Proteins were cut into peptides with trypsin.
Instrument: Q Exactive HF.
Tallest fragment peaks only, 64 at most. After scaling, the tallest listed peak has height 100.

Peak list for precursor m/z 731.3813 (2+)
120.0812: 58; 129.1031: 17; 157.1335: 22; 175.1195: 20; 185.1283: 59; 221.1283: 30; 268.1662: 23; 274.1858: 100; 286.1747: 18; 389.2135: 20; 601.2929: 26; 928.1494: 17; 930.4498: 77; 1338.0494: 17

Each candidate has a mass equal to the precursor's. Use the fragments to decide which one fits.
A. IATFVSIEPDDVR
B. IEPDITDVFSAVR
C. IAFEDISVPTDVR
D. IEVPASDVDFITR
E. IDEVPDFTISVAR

Answer A: IATFVSIEPDDVR. The counts of b and y ions that match are 7 for A, 2 for B, 4 for C, 1 for D and 1 for E.

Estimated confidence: very high
Explained peaks:
| m/z | ion |
|---|---|
| 120.0812 | Imm-F |
| 157.1335 | a2+ |
| 175.1195 | y1+ |
| 185.1283 | b2+ |
| 268.1662 | b3-H2O+ |
| 274.1858 | y2+ |
| 286.1747 | b3+ |
| 389.2135 | y3+ |
| 601.2929 | y5+ |
| 930.4498 | y8+ |